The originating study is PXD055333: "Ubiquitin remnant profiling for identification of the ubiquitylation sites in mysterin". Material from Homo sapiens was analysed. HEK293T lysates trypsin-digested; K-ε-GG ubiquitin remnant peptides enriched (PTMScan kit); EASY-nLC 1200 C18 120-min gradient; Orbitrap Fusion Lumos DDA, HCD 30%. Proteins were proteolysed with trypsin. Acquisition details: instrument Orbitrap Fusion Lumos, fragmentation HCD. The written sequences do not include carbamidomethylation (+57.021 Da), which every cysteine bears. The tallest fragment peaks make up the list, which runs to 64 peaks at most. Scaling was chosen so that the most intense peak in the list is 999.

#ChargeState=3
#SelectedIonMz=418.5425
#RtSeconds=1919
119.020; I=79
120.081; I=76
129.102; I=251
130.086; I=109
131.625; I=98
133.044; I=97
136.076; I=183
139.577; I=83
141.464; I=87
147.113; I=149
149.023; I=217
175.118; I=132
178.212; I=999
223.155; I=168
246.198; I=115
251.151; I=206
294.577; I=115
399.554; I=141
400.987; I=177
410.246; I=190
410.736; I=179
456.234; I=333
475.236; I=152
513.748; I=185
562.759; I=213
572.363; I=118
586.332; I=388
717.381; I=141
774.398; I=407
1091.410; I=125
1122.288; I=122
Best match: LNDHGK(gg)NWR
Estimated probability: 99%
Other candidates: nothing close
PTMs: a diglycine remnant of ubiquitin on K6 | Molecular formula: C53H80N20O16 | Calculated mass: 1252.6061 Da | Precursor error: -0.4 ppm | Matched intensity: 22% | Bonds covered: 6 of 8 | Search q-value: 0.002 | Neutral mass: 1252.606 Da | Order taken from the database: L1-N2, N7-W8
Fragment ions: y5 at 774.398 | y6++ at 456.234 | y7++ at 513.748 | y3 at 475.236 | y4 at 717.381 | y1 at 175.118